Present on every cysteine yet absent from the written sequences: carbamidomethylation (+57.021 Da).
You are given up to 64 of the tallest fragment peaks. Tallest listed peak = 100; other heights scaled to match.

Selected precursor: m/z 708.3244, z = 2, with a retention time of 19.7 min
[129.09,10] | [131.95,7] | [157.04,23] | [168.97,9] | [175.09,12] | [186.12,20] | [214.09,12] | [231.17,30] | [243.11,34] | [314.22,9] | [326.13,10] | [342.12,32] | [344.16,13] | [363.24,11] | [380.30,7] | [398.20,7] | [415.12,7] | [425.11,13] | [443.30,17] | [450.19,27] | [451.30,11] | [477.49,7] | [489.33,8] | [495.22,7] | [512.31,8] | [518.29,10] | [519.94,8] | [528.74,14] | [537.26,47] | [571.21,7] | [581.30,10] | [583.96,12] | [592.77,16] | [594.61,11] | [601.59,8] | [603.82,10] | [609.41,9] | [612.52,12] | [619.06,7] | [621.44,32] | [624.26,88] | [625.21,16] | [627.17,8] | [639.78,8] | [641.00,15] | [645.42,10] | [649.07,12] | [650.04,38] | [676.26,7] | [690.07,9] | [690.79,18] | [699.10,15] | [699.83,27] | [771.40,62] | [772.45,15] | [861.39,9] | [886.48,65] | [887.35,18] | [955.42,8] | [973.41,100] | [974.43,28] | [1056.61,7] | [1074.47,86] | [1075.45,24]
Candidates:
1. VGGQTSDFSSSSTR (confidence 0.99)
Formula: C56H90N18O25
Precursor error: +1.3 ppm
Backbone bonds with an ion: 11 of 13
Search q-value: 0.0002
Observed mass: 1414.634 Da
Assignments:
- 973.41: y9
- 624.26: y6
- 1074.47: y10
- 886.48: y8
- 771.40: y7
- 537.26: y5
- 342.12: b4
- 974.43: y9 13C
- 450.19: y4
- 1075.45: y10 13C
- 157.04: b2
- 186.12: a3
- 887.35: y8 13C
- 443.30: b5
- 625.21: y6 13C
- 772.45: y7 13C
- 425.11: b5-18
- 175.09: y1
- 214.09: b3
- 451.30: y4 13C
- 363.24: y3
- 645.42: b7
- 129.09: a2
- 314.22: a4
- 861.39: b9-18
- 627.17: b7-18
- 512.31: b6-18
- 955.42: y9-18
- 415.12: a5

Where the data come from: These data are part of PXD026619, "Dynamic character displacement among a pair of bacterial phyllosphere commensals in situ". Organisms in this study: Rhizobium sp. Leaf68 and Sphingomonas sp. Leaf257. The peptides come from proteins digested with trypsin. The mass spectrometer used was Orbitrap Fusion, with HCD as the fragmentation method. Low-resolution MS/MS; allow 0.5 m/z on fragment masses.